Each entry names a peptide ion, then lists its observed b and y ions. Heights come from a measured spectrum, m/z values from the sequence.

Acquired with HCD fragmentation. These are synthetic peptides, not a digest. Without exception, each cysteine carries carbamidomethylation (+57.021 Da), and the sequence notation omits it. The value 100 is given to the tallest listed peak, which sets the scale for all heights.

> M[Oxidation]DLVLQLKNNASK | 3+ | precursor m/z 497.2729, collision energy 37
1015.589;36.1 "y9"
902.505;38.3 "y8"
774.447;100.0 "y7"
661.363;84.1 "y6"
614.375;4.1 "y11++"
557.833;36.8 "y10++"
533.268;93.7 "y5"
508.298;67.4 "y9++"
475.222;11.5 "b4"
451.756;18.3 "y8++"
419.225;21.1 "y4"
387.727;8.6 "y7++"
376.154;45.9 "b3"
331.185;5.4 "y6++"
305.182;21.0 "y3"
263.070;50.4 "b2"
234.145;57.9 "y2"
147.113;66.5 "y1"

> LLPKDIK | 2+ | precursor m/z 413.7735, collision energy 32
713.456;4.0 "y6"
600.372;100.0 "y5"
567.350;9.4 "b5"
503.319;5.1 "y4"
375.224;12.2 "y3"
357.231;3.5 "y6++"
300.689;34.7 "y5++"
260.197;39.9 "y2"
227.175;19.5 "b2"
147.113;22.0 "y1"

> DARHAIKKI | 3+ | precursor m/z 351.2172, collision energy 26
792.448;79.3 "b7"
664.353;100.0 "b6"
551.268;60.6 "b5"
501.376;24.0 "y4"
480.231;86.7 "b4"
460.775;73.6 "b8++"
396.727;39.3 "b7++"
388.292;56.3 "y3"
286.710;57.9 "y5++"
276.138;73.6 "b5++"
260.197;45.9 "y2"
240.619;89.7 "b4++"
132.102;46.5 "y1"

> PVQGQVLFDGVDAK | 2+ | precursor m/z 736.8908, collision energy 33
1276.653;24.0 "y12"
1148.595;64.5 "y11"
1091.573;12.7 "y10"
963.515;37.2 "y9"
864.446;90.3 "y8"
751.362;78.2 "y7"
722.420;18.0 "b7"
688.364;10.1 "y13++"
609.336;34.1 "b6"
604.294;48.7 "y6"
510.267;33.8 "b5"
489.267;81.3 "y5"
382.208;21.8 "b4"
333.177;41.3 "y3"
325.187;73.8 "b3"
218.150;68.3 "y2"
197.128;100.0 "b2"
147.113;44.0 "y1"

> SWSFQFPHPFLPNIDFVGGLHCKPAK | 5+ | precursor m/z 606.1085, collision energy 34
1374.663;8.5 "b11"
1066.583;7.6 "y10"
967.514;46.2 "y9"
910.493;8.9 "y8"
826.932;11.5 "y15++"
778.406;7.1 "y14++"
740.387;37.1 "y6"
721.385;17.1 "y13++"
687.835;9.8 "b11++"
664.843;72.5 "y12++"
636.278;5.5 "b5"
631.293;5.4 "b10++"
607.329;80.3 "y11++"
603.328;24.7 "y5"
551.624;4.9 "y15+++"
533.795;74.3 "y10++"
484.261;93.5 "y9++"
455.750;8.0 "y8++"
443.298;16.5 "y4"
427.239;4.4 "y7++"
370.697;16.0 "y6++"
361.151;15.8 "b3"
315.203;57.4 "y3"
274.119;100.0 "b2"
218.150;5.4 "y2"
147.113;34.6 "y1"

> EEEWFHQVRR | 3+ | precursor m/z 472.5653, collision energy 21
643.823;19.4 "y9++"
579.302;100.0 "y8++"
514.780;72.2 "y7++"
421.741;76.0 "y6++"
388.135;3.3 "b3"
348.207;40.9 "y5++"
279.677;7.7 "y4++"
259.092;9.7 "b2"
175.119;4.1 "y1"

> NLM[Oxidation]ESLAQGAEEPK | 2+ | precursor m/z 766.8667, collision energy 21
1386.621;0.9 "b13"
1305.599;32.6 "y12"
1289.568;22.1 "b12"
1160.525;12.1 "b11"
1158.564;50.4 "y11"
1031.483;8.3 "b10"
1029.521;44.0 "y10"
960.445;4.8 "b9"
942.489;29.2 "y9"
903.424;17.8 "b8"
829.405;83.2 "y8"
775.365;23.9 "b7"
758.368;100.0 "y7"
709.845;21.3 "y13++"
704.328;19.5 "b6"
653.303;84.2 "y12++"
630.309;59.2 "y6"
591.244;18.0 "b5"
573.288;5.7 "y5"
504.212;29.9 "b4"
502.251;17.6 "y4"
375.170;38.0 "b3"
373.208;23.2 "y3"
244.166;61.6 "y2"
228.134;25.7 "b2"
147.113;2.6 "y1"

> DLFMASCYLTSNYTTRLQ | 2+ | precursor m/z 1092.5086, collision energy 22
1677.790;35.2 "y14"
1606.753;69.7 "y13"
1519.721;25.1 "y12"
1359.690;41.8 "y11"
1202.522;17.5 "b10"
1196.627;58.6 "y10"
1101.474;21.6 "b9"
1083.543;100.0 "y9"
988.390;20.4 "b8"
982.495;64.9 "y8"
895.463;24.9 "y7"
781.420;29.3 "y6"
665.296;13.6 "b6"
618.357;28.0 "y5"
578.264;42.3 "b5"
517.309;25.0 "y4"
507.227;29.2 "b4"
416.262;18.1 "y3"
376.187;61.0 "b3"
229.118;24.5 "b2"

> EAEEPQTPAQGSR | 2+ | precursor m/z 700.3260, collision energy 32
1199.565;2.8 "y11"
1070.522;7.8 "y10"
941.480;100.0 "y9"
844.427;7.6 "y8"
785.331;1.8 "b7"
716.369;25.3 "y7"
684.284;0.9 "b6"
615.321;60.8 "y6"
556.225;0.5 "b5"
535.765;0.4 "y10++"
518.268;3.0 "y5"
471.244;36.7 "y9++"
459.172;4.3 "b4"
447.231;3.1 "y4"
422.717;0.8 "y8++"
358.688;0.8 "y7++"
330.130;14.6 "b3"
319.172;6.8 "y3"
308.164;1.9 "y6++"
262.151;1.1 "y2"
201.087;11.0 "b2"
175.119;1.6 "y1"

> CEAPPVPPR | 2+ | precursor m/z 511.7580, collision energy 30
862.478;2.7 "y8"
733.436;38.4 "y7"
662.398;100.0 "y6"
565.346;41.5 "y5"
468.293;2.7 "y4"
369.224;34.9 "y3"
361.118;41.5 "b3"
331.703;87.4 "y6++"
290.081;49.9 "b2"
283.176;10.7 "y5++"
272.172;6.7 "y2"
175.119;15.7 "y1"

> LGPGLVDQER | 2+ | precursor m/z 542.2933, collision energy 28
970.495;5.9 "y9"
913.474;4.5 "y8"
816.421;12.4 "y7"
759.400;6.1 "y6"
652.366;0.4 "b7"
646.315;23.0 "y5"
547.247;12.0 "y4"
537.340;1.7 "b6"
485.751;21.2 "y9++"
457.241;100.0 "y8++"
438.271;4.4 "b5"
432.220;4.9 "y3"
408.714;0.1 "y7++"
380.203;0.1 "y6++"
325.187;4.3 "b4"
304.162;0.8 "y2"
268.166;4.0 "b3"
175.119;1.6 "y1"
171.113;2.2 "b2"

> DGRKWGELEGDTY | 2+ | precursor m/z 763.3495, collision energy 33
1344.618;0.7 "b12"
1243.570;18.6 "b11"
1128.543;12.6 "b10"
1071.522;17.9 "b9"
942.479;15.4 "b8"
829.395;36.5 "b7"
705.836;12.2 "y12++"
700.353;9.7 "b6"
672.813;17.0 "b12++"
643.331;15.8 "b5"
622.289;100.0 "b11++"
599.275;3.5 "y10++"
584.220;3.0 "y5"
564.775;34.6 "b10++"
536.265;27.9 "b9++"
471.743;18.9 "b8++"
457.252;20.8 "b4"
455.177;0.8 "y4"
415.201;16.1 "b7++"
398.156;2.0 "y3"
350.680;1.7 "b6++"
329.157;19.6 "b3"
283.129;70.3 "y2"
182.081;50.3 "y1"
173.056;4.8 "b2"